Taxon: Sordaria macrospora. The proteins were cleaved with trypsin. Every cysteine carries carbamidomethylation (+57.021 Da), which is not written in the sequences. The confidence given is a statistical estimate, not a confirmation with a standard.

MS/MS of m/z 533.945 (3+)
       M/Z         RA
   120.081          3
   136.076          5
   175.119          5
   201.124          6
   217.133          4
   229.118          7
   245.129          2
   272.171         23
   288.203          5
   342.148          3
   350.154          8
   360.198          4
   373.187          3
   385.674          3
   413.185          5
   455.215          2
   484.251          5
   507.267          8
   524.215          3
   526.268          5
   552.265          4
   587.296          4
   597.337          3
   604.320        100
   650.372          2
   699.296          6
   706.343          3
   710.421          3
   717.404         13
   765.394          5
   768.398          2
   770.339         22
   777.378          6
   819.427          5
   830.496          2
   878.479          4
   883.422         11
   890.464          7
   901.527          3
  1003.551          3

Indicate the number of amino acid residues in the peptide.
It has 14 residues.

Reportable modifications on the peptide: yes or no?
Yes; oxidation on M6.

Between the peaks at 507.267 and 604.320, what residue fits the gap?
The residue mass of proline (P) is 97.053, which matches the gap of 97.053.

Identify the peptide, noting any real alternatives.
VEEPPM[+15.9949]ALIPFQGR (99%)

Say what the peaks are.
120.081 -> F immonium, 175.119 -> y1, 201.124 -> a2, 217.133 -> internal-PF-28, 229.118 -> b2, 245.129 -> internal-PF, 342.148 -> internal-PPM[+15.9949], 360.198 -> y3, 373.187 -> internal-PFQ, 413.185 -> internal-PPM[+15.9949]A, 455.215 -> b4, 507.267 -> y4, 526.268 -> internal-PPM[+15.9949]AL, 552.265 -> b5, 587.296 -> y5-17, 604.320 -> y5, 699.296 -> b6, 706.343 -> b7-64, 717.404 -> y6, 770.339 -> b7, 819.427 -> b8-64, 883.422 -> b8, 901.527 -> y8
Looks chimeric with: KEDAIGYLILPDPR (3+), giving 272.171 -> y2, 484.251 -> y4, 597.337 -> y5, 710.421 -> y6, 777.378 -> b7, 890.464 -> b8, 1003.551 -> b9